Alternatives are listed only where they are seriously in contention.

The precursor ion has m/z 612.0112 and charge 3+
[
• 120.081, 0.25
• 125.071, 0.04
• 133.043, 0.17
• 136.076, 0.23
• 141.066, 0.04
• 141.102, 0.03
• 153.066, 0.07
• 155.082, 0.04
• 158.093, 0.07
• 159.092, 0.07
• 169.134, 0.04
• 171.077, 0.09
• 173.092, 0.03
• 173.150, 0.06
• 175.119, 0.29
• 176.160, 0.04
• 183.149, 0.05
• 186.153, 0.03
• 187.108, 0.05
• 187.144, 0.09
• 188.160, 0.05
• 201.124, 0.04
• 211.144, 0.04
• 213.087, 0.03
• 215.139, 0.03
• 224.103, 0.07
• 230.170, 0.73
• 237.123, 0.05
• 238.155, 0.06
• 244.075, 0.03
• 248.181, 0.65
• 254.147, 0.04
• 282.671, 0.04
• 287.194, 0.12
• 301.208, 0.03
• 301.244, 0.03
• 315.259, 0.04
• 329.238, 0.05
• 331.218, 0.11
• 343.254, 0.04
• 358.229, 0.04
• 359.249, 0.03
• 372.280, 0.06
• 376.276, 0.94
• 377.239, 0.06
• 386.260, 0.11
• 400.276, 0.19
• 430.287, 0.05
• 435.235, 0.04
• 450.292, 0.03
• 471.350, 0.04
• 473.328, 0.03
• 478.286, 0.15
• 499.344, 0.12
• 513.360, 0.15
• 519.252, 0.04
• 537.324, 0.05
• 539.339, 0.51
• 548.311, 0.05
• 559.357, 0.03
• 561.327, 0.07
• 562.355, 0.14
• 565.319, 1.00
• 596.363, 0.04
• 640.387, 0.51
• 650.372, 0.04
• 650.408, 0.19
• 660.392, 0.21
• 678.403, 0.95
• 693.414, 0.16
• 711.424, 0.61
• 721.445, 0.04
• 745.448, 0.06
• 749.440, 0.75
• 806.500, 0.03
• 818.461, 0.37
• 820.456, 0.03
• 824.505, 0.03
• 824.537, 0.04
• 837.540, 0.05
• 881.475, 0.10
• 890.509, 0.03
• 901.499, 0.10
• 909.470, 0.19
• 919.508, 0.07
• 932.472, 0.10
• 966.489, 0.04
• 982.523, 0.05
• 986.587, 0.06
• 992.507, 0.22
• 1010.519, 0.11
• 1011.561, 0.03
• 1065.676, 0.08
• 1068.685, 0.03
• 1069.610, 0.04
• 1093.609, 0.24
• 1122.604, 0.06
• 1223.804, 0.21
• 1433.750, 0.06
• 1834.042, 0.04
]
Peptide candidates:
1. (+229.16)-TFSIAC(+57.02)TIATYK(+229.16)	99%
PTMs: a TMT 6/10/11-plex tag on the N-terminus, carbamidomethylation on C6 and a TMT 6/10/11-plex tag on K12
Molecular formula: C78[13C]8H138N16[15N]2O23S
Precursor mass error: +0.3 ppm
Bond coverage: 11 of 11
Residues the ladder does not order: none
Assigned peaks:
  120.081 Imm-F
  133.043 Imm-C(cam)
  136.076 Imm-Y
  155.082 AT-H2O internal
  173.092 AT internal
  187.144 TI-CO internal
  201.124 SI internal
  215.139 TI internal
  230.170 tag ion
  331.218 b1
  359.249 y1-NH3
  376.276 y1
  450.292 a2
  478.286 b2
  537.324 a3
  539.339 y2
  565.319 b3
  640.387 y3
  650.408 a4
  660.392 b4-H2O
  678.403 b4
  693.414 y4-H2O
  711.424 y4
  721.445 a5
  749.440 b5
  806.500 y5-H2O
  824.505 y5
  881.475 a6
  909.470 b6
  982.523 a7
  992.507 b7-H2O
  1010.519 b7

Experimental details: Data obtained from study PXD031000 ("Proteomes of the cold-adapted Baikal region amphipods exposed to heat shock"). The sample: organism: Eulimnogammarus cyaneus; material: whole body; mixed conditions: heat shock (24.6 °C, 24 h), control 6 °C before and after exposition, pooled reference. Peptides were generated by digestion with trypsin. Source instrument: Q Exactive. The peak lists were processed by MaxQuant, which moves fragments of known charge to their 1+ m/z.